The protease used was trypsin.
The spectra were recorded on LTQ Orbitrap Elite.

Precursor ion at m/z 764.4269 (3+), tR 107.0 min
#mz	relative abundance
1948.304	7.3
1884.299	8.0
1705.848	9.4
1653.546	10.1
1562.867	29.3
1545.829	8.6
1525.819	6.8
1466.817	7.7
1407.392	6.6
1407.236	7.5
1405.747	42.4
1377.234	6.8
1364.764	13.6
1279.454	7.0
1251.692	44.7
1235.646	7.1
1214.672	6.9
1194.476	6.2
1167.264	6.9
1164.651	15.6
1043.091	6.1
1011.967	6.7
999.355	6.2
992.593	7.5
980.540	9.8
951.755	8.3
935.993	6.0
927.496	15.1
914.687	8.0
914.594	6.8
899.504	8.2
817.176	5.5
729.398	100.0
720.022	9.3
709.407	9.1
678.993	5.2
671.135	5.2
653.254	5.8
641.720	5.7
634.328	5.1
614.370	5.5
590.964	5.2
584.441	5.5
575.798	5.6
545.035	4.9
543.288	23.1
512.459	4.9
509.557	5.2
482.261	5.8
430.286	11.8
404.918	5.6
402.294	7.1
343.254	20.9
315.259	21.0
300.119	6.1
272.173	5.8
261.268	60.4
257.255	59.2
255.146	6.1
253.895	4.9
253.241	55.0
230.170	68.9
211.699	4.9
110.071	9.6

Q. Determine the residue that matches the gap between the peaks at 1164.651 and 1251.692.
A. Measured gap 87.041 versus residue mass 87.032: a match to serine (S).

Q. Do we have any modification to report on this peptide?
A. Affirmative: a TMT 6/10/11-plex tag on the N-terminus and a TMT 6/10/11-plex tag on K12.

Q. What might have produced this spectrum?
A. (tmt)-ISPSDPTLSTYK(tmt)PSSPR
Estimated confidence: 0.99

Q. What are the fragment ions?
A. whole tag = 230.17, y2-17 = 255.15, y2 = 272.17, int. PSD = 300.12, a1 = 315.26, b1 = 343.25, a2 = 402.29, b2 = 430.29, y5 = 543.29, b4 = 614.37, int. STYK(tmt) = 709.41, b5 = 729.40, a7 = 899.50, b7 = 927.50, y8 = 1164.65, y9 = 1251.69, y10 = 1364.76, y12-17 = 1545.83, y12 = 1562.87

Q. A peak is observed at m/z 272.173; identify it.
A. The peak at m/z 272.173 is y2: the last 2 residues (PR), charge 1+.

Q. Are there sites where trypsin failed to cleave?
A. No, none.